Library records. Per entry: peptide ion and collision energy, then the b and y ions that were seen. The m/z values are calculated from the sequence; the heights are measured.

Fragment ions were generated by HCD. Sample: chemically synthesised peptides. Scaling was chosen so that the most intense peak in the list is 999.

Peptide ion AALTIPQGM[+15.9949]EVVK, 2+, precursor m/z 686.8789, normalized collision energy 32
143.081,50 = b2
147.113,20 = y1
246.181,20 = y2
256.166,140 = b3
357.213,300 = b4
452.234,220 = y8^2
470.297,30 = b5
474.292,10 = y4
508.776,20 = y9^2
678.349,70 = y6
806.408,30 = y7
903.460,999 = y8
1016.544,70 = y9
1117.592,50 = y10

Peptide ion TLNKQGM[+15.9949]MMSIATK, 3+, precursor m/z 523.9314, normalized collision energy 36
147.113,999 = y1
215.139,589 = b2
248.160,789 = y2
319.198,769 = y3
329.182,60 = b3
432.282,210 = y4
519.314,749 = y5
621.306,320 = y11^2
626.298,80 = b11^2
650.354,420 = y6
678.328,300 = y12^2
781.395,470 = y7
928.430,60 = y8
985.452,509 = y9
1113.510,200 = y10

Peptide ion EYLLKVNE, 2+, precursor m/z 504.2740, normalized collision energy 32
148.060,260 = y1
262.103,290 = y2
293.113,320 = b2
358.221,60 = y6^2
361.172,170 = y3
406.197,60 = b3
489.267,999 = y4
602.351,969 = y5
715.435,519 = y6
746.445,30 = b6
860.488,20 = b7
878.498,20 = y7

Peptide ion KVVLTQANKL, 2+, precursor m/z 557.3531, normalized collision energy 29
132.102,35 = y1
228.171,198 = b2
260.197,151 = y2
327.239,221 = b3
374.240,81 = y3
440.323,209 = b4
445.277,105 = y4
491.806,46 = b9^2
541.371,93 = b5
573.336,105 = y5
669.429,93 = b6
674.383,407 = y6
740.466,128 = b7
787.467,430 = y7
854.509,244 = b8
886.536,999 = y8
982.604,23 = b9
985.604,418 = y9

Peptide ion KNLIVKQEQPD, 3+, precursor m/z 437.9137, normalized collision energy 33
134.045,30 = y1
231.098,999 = y2
243.145,50 = b2
356.229,140 = b3
412.771,30 = b7^2
469.313,150 = b4
477.293,80 = b8^2
541.322,30 = b9^2
568.382,160 = b5
696.477,20 = b6
744.352,10 = y6

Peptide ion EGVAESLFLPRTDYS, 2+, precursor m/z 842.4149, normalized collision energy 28
187.071,170 = b2
269.113,20 = y2
286.140,200 = b3
357.177,100 = b4
486.219,70 = b5
573.251,40 = b6
641.289,40 = y5
686.336,60 = b7
738.342,999 = y6
833.404,100 = b8
851.426,410 = y7
946.488,30 = b9
998.494,639 = y8
1111.578,230 = y9
1198.610,410 = y10
1327.653,180 = y11
1398.690,160 = y12
1415.717,10 = b13

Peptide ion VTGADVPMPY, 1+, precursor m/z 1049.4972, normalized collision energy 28
279.134,999 = y2
329.182,10 = b4
410.174,40 = y3
444.209,190 = b5
507.227,340 = y4
543.277,140 = b6
606.296,30 = y5
640.330,40 = b7
771.371,70 = b8

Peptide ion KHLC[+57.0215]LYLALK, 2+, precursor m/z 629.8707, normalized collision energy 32
147.113,370 = y1
260.197,250 = y2
266.161,160 = b2
331.234,150 = y3
379.245,100 = b3
408.215,40 = b6^2
444.318,80 = y4
464.757,50 = b7^2
500.276,90 = b8^2
539.276,30 = b4
556.818,50 = b9^2
565.823,999 = y9^2
607.381,60 = y5
652.360,30 = b5
720.465,40 = y6
815.423,80 = b6
880.496,260 = y7
928.507,80 = b7
993.580,420 = y8
999.544,230 = b8
1112.629,100 = b9
1130.639,110 = y9